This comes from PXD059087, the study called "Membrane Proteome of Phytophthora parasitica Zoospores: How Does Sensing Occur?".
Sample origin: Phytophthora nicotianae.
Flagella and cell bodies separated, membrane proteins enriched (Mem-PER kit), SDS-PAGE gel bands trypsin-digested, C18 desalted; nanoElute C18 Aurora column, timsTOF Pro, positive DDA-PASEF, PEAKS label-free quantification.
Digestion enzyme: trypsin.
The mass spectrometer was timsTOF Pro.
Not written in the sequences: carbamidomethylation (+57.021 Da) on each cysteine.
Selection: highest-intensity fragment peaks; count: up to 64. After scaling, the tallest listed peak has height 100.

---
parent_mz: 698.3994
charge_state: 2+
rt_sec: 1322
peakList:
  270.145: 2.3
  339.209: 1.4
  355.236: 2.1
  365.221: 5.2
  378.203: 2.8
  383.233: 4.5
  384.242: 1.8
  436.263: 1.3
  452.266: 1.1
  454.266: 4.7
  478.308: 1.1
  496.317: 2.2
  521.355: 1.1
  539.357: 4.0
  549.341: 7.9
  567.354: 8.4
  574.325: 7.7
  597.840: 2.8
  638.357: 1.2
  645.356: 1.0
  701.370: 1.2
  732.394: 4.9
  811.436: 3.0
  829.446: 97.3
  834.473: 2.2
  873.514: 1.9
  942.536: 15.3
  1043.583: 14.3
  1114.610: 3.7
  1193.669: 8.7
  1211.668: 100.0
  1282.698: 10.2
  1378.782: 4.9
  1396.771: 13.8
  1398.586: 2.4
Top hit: LAPATLPSAPVSGSK, 99%
PTMs: none | Calculated mass: 1394.7769 Da | Precursor error: +5.2 ppm | Observed mass: 1394.784 Da | Stretches of unproven order: P10-V11, S12-K15
Assigned peaks: y4 378.203, y6 574.325, y7 645.356, y8 732.394, y9 829.446, y10 942.536, y11 1043.583, y12 1114.610, y13 1211.668, y14 1282.698, b5 454.266, b6 567.354, y9-H2O 811.436, y13-H2O 1193.669, b5-H2O 436.263, b6-H2O 549.341, a6 539.357, int PAT 270.145, int PATL 383.233